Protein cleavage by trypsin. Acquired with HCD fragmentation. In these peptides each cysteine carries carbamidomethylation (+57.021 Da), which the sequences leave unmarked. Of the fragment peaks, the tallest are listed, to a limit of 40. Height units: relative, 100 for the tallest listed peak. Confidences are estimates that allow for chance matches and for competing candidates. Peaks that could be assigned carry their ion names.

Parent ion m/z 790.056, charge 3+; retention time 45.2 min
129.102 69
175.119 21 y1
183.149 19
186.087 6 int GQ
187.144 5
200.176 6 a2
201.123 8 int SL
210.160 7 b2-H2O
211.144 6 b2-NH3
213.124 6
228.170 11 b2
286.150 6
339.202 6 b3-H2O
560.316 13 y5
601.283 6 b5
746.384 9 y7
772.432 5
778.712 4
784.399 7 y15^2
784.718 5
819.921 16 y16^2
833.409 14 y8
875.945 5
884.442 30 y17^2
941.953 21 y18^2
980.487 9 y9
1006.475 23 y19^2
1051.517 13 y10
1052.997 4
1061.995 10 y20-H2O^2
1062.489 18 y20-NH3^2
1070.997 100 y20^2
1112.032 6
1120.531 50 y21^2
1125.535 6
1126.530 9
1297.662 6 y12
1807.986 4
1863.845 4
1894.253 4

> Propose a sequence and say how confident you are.
KVEEDEAGGRFVAFSGEGQSLR - very high